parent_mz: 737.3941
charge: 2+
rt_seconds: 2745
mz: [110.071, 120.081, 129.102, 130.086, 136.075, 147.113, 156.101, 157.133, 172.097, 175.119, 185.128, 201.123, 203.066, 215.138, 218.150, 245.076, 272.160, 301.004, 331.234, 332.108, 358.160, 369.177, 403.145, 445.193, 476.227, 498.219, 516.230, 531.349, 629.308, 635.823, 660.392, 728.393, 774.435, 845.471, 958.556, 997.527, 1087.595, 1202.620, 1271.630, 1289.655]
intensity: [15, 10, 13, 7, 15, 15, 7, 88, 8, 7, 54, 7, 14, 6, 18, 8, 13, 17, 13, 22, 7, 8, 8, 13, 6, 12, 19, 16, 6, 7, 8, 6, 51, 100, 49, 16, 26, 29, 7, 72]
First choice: ALSDELANEK(lac)LAK, 0.90
Mods: lactylation on K10
Theoretical neutral mass: 1472.7722 Da
Error: +1.0 ppm
Share of listed intensity explained: 84%
Bonds covered: 11 of 12
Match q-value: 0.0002
Residues the ladder does not order: A1-L2
Annotated peaks: 147.113 [y1+], 218.150 [y2+], 331.234 [y3+], 531.349 [y4+], 660.392 [y5+], 774.435 [y6+], 845.471 [y7+], 958.556 [y8+], 1087.595 [y9+], 1202.620 [y10+], 1289.655 [y11+], 185.128 [b2+], 272.160 [b3+], 516.230 [b5+], 629.308 [b6+], 129.102 [y1-H2O+], 130.086 [y1-NH3+], 201.123 [y2-NH3+], 369.177 [b4-H2O+], 498.219 [b5-H2O+], 157.133 [a2+], 728.393 [precursor-H2O++], 203.066 [internal SD], 245.076 [internal DE], 332.108 [internal SDE], 358.160 [internal DEL], 445.193 [internal LSDE]

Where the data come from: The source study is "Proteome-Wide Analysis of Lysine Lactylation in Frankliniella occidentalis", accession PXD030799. This sample is of Frankliniella sp. BIOUG14947-G11 origin. Recorded for this sample: material: whole insect; extract: anti-lactyllysine immunoaffinity enrichment. For digestion, trypsin was used. MS instrument: Q Exactive HF | fragmentation: HCD.